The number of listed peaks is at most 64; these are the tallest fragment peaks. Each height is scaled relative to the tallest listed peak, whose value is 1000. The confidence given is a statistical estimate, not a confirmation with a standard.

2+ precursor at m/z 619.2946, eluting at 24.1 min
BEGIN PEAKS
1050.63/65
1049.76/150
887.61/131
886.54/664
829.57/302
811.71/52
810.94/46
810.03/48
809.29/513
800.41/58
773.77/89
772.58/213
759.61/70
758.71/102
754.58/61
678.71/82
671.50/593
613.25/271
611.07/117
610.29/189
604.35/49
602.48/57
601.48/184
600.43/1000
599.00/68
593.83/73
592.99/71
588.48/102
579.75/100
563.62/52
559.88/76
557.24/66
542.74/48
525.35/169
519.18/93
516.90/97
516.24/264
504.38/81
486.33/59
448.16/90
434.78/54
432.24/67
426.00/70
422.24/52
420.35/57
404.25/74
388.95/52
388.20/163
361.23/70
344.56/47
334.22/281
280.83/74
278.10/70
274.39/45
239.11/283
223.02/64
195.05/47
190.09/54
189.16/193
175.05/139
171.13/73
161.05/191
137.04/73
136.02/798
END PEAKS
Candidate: TSYGGTAPDNVR
Estimated confidence: confident, 99%
Alternatives: n/a
Precursor error: +0.9 ppm | Cleavages seen: 9 of 11 | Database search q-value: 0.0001 | Protein: Argininosuccinate lyase (argH, A9W714) | Location: 437-448 | Taxon: Methylorubrum extorquens
Assigned peaks:
- immonium Y, 136.02
- a(2), 161.05
- b(2)-H2O, 171.13
- y(1), 175.05
- b(2), 189.16
- y(2), 274.39
- b(3)-H2O, 334.22
- y(3), 388.20
- b(5)-H2O, 448.16
- y(4)-NH3, 486.33
- y(10)²⁺, 525.35
- y(5), 600.43
- y(5) isotope, 601.48
- y(6), 671.50
- y(7)-H2O, 754.58
- y(7), 772.58
- y(7) isotope, 773.77
- y(8), 829.57
- y(9), 886.54
- y(9) isotope, 887.61
- y(10), 1049.76
- y(10) isotope, 1050.63

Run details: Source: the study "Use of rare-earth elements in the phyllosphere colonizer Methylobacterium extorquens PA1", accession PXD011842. Sample species: Methylorubrum extorquens PA1. Digestion was done with trypsin. Instrument and fragmentation method: Orbitrap Fusion, HCD. Fragments were measured at unit resolution, so match them within 0.5 m/z.